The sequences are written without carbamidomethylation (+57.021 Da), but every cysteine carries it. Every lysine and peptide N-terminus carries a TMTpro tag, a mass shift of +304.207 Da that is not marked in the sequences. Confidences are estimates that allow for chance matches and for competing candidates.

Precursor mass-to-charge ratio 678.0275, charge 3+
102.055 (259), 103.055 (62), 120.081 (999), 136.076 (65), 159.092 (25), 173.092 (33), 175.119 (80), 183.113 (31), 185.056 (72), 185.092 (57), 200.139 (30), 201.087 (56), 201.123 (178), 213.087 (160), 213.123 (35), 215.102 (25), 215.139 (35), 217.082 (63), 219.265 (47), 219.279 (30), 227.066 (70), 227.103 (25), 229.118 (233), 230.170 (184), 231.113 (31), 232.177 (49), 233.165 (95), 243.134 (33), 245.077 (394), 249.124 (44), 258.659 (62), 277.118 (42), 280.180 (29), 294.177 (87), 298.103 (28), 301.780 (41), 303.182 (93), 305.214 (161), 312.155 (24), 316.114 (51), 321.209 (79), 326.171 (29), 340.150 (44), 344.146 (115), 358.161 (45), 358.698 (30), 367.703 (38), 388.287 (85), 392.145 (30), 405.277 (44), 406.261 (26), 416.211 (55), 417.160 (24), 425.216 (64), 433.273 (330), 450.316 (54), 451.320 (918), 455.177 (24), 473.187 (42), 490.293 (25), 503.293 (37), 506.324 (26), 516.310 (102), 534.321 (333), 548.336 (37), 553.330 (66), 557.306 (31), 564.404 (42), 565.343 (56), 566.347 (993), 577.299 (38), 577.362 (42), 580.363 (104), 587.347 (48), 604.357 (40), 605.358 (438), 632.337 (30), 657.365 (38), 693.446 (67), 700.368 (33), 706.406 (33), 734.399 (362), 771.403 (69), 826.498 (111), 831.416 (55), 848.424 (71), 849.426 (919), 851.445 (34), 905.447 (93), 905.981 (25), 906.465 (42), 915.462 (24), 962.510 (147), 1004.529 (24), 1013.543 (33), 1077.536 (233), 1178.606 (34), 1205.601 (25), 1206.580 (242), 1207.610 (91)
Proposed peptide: QTAEDLDEFLDK [secure, 99%]
Modifications: only the fixed ones
Chemical formula: C77[13C]14H144N16[15N]4O31
Calculated monoisotopic mass: 2031.0657 Da
Matched intensity: 72%
Backbone bonds with an ion: 10 of 11
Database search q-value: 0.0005
Neutral mass: 2031.061 Da
Stretches of unproven order: F9-L10
Annotation:
- y1 +K, 451.320
- y2 +D, 566.347
- y4 +FL, 826.498
- b1 +Q, 433.273
- b2 +T, 534.321
- b3 +A, 605.358
- b4 +E, 734.399
- b5 +D, 849.426
- b6 +L, 962.510
- b7 +D, 1077.536
- b8 +E, 1206.580
- y2-H2O, 548.336
- b2-H2O, 516.310
- b3-H2O, 587.347
- b5-H2O, 831.416
- a1, 405.277
- a2, 506.324
- a3, 577.362
- a4, 706.406
- TA internal, 173.092
- AE internal, 201.087
- DL-CO internal, 201.123
- ED-CO internal, 217.082
- ED-H2O internal, 227.066
- DL internal, 229.118
- ED internal, 245.077
- EF-CO internal, 249.124
- EF internal, 277.118
- AED-H2O internal, 298.103
- AED internal, 316.114
- EDL-H2O internal, 340.150
- DLD internal, 344.146
- EDL internal, 358.161
- DEF internal, 392.145
- TAED internal, 417.160
- EDLD internal, 473.187
- immonium E, 102.055
- immonium F, 120.081
- cleaved tag, 305.214

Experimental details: The origin of the sample is Arabidopsis thaliana. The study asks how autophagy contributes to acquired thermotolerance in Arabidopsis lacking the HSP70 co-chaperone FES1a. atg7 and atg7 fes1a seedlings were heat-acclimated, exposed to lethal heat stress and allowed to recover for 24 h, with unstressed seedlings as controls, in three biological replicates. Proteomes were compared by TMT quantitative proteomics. Sample details: material: seedlings; medium: MS solid medium. The proteins underwent trypsin digestion. Run on Q Exactive HF, fragmented with HCD.